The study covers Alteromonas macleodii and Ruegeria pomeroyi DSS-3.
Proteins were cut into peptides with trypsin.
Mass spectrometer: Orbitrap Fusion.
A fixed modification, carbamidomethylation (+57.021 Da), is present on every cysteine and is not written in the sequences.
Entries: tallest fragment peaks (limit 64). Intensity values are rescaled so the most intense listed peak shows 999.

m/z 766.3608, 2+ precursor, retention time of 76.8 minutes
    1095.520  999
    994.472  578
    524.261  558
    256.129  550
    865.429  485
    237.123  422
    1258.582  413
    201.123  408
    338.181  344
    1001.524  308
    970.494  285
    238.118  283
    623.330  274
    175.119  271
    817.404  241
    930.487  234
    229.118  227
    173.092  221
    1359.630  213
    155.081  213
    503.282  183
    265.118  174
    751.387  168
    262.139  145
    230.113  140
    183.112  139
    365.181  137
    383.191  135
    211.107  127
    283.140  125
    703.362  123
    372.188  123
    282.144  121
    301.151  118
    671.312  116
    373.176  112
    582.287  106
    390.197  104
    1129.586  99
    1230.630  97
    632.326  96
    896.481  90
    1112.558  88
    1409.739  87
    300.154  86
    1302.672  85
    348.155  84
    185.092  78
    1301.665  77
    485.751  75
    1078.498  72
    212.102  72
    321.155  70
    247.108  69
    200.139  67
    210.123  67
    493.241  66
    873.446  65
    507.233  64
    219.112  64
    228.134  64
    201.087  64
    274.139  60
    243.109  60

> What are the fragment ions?
m/z 1095.520: y8
m/z 994.472: y7
m/z 524.261: y3
m/z 256.129: b3-H2O
m/z 865.429: y6
m/z 237.123: int. TY-CO
m/z 1258.582: y9
m/z 338.181: y2
m/z 623.330: y4
m/z 175.119: y1
m/z 173.092: b2
m/z 1359.630: y10
m/z 155.081: b2-H2O
m/z 265.118: int. TY
m/z 751.387: y5
m/z 671.312: y10-H2O^2+
m/z 1078.498: y8-NH3
m/z 321.155: y2-NH3
m/z 247.108: int. TY-H2O
m/z 200.139: int. QV-CO
m/z 507.233: y3-NH3
m/z 228.134: int. QV
m/z 274.139: b3
m/z 243.109: int. NQ

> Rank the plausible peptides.
ATTYTENQVWYR
Conf.: almost certain, 99%
Apparently also in the isolation window: EVATQALNAELQDK, 2+, precursor 765.39. Ions: b2 229.118, y2 262.139, b3 300.154, y3 390.197, y4 503.282, y5 632.326, y6 703.362, y7 817.404, y8 930.487, y9 1001.524, y10 1129.586, y11 1230.630, y12 1301.665